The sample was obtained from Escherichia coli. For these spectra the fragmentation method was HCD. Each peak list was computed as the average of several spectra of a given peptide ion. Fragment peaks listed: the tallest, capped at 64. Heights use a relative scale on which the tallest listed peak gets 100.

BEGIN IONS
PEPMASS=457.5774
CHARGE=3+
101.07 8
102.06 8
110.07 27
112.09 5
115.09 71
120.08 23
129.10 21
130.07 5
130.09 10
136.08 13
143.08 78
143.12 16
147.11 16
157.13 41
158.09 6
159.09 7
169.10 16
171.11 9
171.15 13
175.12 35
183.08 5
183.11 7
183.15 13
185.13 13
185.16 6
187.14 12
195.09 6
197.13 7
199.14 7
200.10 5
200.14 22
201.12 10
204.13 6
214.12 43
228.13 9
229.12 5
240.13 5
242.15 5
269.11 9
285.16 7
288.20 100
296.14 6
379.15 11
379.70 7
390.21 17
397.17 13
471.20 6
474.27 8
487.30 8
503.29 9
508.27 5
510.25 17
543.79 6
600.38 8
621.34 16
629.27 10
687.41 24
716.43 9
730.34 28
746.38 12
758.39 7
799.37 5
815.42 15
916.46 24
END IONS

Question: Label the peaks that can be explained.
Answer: y2 = 288.20 | b2 = 143.08 | a2 = 115.09 | b3 = 214.12 | y1 = 175.12 | immonium H = 110.07 | y8 = 916.46 | immonium F = 120.08 | y5 = 621.34 | internal AV-CO = 143.12 | y7 = 815.42 | internal VT = 201.12 | internal AV = 171.11 | y4 = 474.27 | internal VT-H2O = 183.11 | b4 = 285.16 | y6 = 758.39 | y6(2+) = 379.70 | y1-NH3 = 158.09 | internal TGH = 296.14 | y10(2+) = 543.79 | internal GH = 195.09 | internal HFAD = 471.20 | internal DI = 229.12 | immonium R-NH3 = 112.09 | internal AAV = 242.15 | y9(2+) = 508.27

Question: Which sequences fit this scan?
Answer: AAAAAVTGHFADIR
ID confidence: almost certain, 99%